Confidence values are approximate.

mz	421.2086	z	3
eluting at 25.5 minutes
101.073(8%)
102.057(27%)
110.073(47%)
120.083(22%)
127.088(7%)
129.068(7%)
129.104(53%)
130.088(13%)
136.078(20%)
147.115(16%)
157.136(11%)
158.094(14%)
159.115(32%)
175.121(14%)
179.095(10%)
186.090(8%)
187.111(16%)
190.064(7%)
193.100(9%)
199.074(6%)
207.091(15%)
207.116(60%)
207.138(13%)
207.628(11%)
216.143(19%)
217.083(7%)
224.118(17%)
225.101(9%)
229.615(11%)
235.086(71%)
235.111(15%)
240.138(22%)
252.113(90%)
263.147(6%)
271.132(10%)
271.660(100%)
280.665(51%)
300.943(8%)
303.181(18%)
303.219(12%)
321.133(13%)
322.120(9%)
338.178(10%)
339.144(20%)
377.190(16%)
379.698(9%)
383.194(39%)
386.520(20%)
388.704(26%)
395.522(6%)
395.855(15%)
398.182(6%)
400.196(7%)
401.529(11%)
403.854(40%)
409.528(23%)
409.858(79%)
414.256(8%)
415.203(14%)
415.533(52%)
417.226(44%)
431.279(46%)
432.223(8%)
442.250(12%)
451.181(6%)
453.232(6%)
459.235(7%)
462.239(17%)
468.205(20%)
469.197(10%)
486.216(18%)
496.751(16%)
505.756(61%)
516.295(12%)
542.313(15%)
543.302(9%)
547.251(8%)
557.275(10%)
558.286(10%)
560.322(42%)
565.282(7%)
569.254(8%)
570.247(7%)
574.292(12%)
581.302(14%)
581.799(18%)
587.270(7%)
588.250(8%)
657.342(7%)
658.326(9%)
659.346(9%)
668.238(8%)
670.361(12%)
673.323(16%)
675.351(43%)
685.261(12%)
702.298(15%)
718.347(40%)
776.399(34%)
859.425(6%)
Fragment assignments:
271.660  y4-H2O(2+)
252.113  b2
235.086  b2-NH3
505.756  y8(2+)
207.116  SF-CO internal
129.104  y1-H2O
415.533  precursor-NH3(3+)
280.665  y4(2+)
110.073  immonium H
431.279  y3
675.351  y5
560.322  y4
383.194  y9(3+)
776.399  y6
102.057  immonium E
388.704  y6(2+)
120.083  immonium F
468.205  b4-H2O
339.144  b3
216.143  y3(2+)
486.216  b4
462.239  y7(2+)
224.118  a2
147.115  y1
496.751  y8-H2O(2+)
702.298  b6
207.091  HS-H2O internal
542.313  y4-H2O
235.111  SF internal
415.203  precursor-H2O(3+)
321.133  b3-H2O
130.088  y1-NH3
685.261  b6-NH3
574.292  y9(2+)
303.219  y2
207.628  y3-NH3(2+)
338.178  y5(2+)
322.120  b3-NH3
543.302  y4-NH3
225.101  HS internal
658.326  y5-NH3
379.698  y6-H2O(2+)
101.073  immonium Q
569.254  b5-H2O
414.256  y3-NH3
217.083  TD internal
565.282  y9-H2O(2+)
657.342  y5-H2O
587.270  b5
199.074  TD-H2O internal
453.232  y7-H2O(2+)
Call: NHSFTDEQRK (confidence 99%)
Theoretical neutral mass: 1260.5847 Da; Precursor mass error: +15.2 ppm; Bonds covered: 9 of 9; Protein: Coproporphyrin III ferrochelatase (hemH, A0A2X0R689); Species: Brochothrix thermosphacta; Neutral mass: 1260.604 Da; Stretches of unproven order: none

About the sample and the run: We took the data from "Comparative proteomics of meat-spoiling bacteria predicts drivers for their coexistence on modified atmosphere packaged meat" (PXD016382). Sample conditions: material: bacterial cells; medium: meat simulation medium; time: exponential growth phase. Protease: trypsin. The peptide ions were fragmented by HCD; the mass spectrometer was Q Exactive HF-X.